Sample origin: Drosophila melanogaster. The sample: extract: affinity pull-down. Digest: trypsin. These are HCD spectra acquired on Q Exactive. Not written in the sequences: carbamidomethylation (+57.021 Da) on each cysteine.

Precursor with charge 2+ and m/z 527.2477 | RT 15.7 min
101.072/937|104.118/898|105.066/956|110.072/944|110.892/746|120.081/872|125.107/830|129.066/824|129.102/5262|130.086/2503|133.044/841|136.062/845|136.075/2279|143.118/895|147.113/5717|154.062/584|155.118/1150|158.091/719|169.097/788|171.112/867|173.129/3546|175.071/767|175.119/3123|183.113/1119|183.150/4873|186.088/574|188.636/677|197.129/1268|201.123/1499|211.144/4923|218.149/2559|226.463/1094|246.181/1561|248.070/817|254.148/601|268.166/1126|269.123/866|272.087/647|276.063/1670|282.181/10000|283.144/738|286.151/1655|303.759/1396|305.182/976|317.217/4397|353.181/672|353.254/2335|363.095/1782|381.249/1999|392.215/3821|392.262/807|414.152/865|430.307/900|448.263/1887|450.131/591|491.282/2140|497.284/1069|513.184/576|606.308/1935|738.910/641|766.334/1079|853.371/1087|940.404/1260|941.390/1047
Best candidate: LSSCDVSSAK [firm, 99%]
PTMs: only the fixed ones | Formula: C41H72N12O18S | Calculated monoisotopic mass: 1052.4808 Da | Mass error: +0.0 ppm | Bonds covered: 9 of 9 | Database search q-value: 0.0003 | Protein's organism: Drosophila melanogaster | Measured neutral mass: 1052.481 Da
Labelled peaks:
101.072/937 none|104.118/898 none|105.066/956 none|110.072/944 none|110.892/746 none|120.081/872 none|125.107/830 none|129.066/824 none|129.102/5262 y1-H2O|130.086/2503 y1-NH3|133.044/841 Imm-C(cam)|136.062/845 none|136.075/2279 none|143.118/895 none|147.113/5717 y1|154.062/584 none|155.118/1150 none|158.091/719 none|169.097/788 none|171.112/867 none|173.129/3546 a2|175.071/767 none|175.119/3123 none|183.113/1119 b2-H2O|183.150/4873 none|186.088/574 none|188.636/677 none|197.129/1268 none|201.123/1499 b2|211.144/4923 none|218.149/2559 y2|226.463/1094 none|246.181/1561 none|248.070/817 none|254.148/601 none|268.166/1126 none|269.123/866 none|272.087/647 none|276.063/1670 none|282.181/10000 none|283.144/738 none|286.151/1655 none|303.759/1396 none|305.182/976 y3|317.217/4397 none|353.181/672 none|353.254/2335 none|363.095/1782 internal-SCD|381.249/1999 none|392.215/3821 y4|392.262/807 none|414.152/865 none|430.307/900 none|448.263/1887 none|450.131/591 internal-SSCD|491.282/2140 y5|497.284/1069 none|513.184/576 none|606.308/1935 y6|738.910/641 none|766.334/1079 y7|853.371/1087 y8|940.404/1260 y9|941.390/1047 none